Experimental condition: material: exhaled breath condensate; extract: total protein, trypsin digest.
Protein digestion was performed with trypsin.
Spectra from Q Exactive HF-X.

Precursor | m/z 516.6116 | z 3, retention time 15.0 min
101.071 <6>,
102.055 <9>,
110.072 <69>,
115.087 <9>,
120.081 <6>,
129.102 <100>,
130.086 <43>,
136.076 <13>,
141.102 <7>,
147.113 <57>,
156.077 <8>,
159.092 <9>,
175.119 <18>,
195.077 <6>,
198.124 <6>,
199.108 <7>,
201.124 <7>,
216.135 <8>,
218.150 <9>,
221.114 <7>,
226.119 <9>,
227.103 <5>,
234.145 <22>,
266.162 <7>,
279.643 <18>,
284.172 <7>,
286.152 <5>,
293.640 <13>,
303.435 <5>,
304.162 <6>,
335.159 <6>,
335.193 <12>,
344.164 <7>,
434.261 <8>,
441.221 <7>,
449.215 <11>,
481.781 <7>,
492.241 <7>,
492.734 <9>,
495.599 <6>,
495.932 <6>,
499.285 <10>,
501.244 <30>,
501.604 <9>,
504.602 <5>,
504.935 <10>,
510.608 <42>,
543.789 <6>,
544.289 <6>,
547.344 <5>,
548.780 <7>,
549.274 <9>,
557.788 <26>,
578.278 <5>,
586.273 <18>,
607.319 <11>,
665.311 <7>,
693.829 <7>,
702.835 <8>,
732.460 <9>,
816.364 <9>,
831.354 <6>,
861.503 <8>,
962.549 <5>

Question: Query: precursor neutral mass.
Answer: Take the m/z, subtract 1.00728, multiply what remains by 3, and you get 1546.813 Da.

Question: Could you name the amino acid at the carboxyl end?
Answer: Lysine, written K.

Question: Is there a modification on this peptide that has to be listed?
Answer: Reportable modification: yes; carbamidomethylation on K7.

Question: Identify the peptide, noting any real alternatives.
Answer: REYHTEK(cam)LVTSK
Confidence in the match: probable, 90%

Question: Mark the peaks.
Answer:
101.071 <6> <unknown>,
102.055 <9> <immonium E>,
110.072 <69> <immonium H>,
115.087 <9> <unknown>,
120.081 <6> <unknown>,
129.102 <100> <y1-H2O>,
130.086 <43> <y1-NH3>,
136.076 <13> <immonium Y>,
141.102 <7> <unknown>,
147.113 <57> <y1>,
156.077 <8> <unknown>,
159.092 <9> <y3-H2O^2>,
175.119 <18> <unknown>,
195.077 <6> <unknown>,
198.124 <6> <unknown>,
199.108 <7> <unknown>,
201.124 <7> <internal-VT>,
216.135 <8> <y2-H2O>,
218.150 <9> <unknown>,
221.114 <7> <unknown>,
226.119 <9> <unknown>,
227.103 <5> <unknown>,
234.145 <22> <y2>,
266.162 <7> <unknown>,
279.643 <18> <unknown>,
284.172 <7> <unknown>,
286.152 <5> <b2>,
293.640 <13> <b4^2>,
303.435 <5> <unknown>,
304.162 <6> <unknown>,
335.159 <6> <b5-H2O^2>,
335.193 <12> <y3>,
344.164 <7> <b5^2>,
434.261 <8> <y4>,
441.221 <7> <unknown>,
449.215 <11> <b3>,
481.781 <7> <y8^2>,
492.241 <7> <b7-H2O^2>,
492.734 <9> <b7-NH3^2>,
495.599 <6> <unknown>,
495.932 <6> <unknown>,
499.285 <10> <unknown>,
501.244 <30> <b7^2>,
501.604 <9> <unknown>,
504.602 <5> <unknown>,
504.935 <10> <unknown>,
510.608 <42> <prec-H2O^3>,
543.789 <6> <unknown>,
544.289 <6> <unknown>,
547.344 <5> <y5>,
548.780 <7> <b8-H2O^2>,
549.274 <9> <b8-NH3^2>,
557.788 <26> <b8^2>,
578.278 <5> <unknown>,
586.273 <18> <b4>,
607.319 <11> <b9^2>,
665.311 <7> <unknown>,
693.829 <7> <unknown>,
702.835 <8> <unknown>,
732.460 <9> <y6>,
816.364 <9> <b6>,
831.354 <6> <unknown>,
861.503 <8> <y7>,
962.549 <5> <y8>

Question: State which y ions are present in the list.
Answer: y1, y2, y3, y4, y5, y6, y7 and y8.

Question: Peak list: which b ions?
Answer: b2, b3, b4, b5, b6, b7, b8 and b9.

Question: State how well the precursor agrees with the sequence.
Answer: The expected m/z is 516.6107, making the error +1.7 ppm.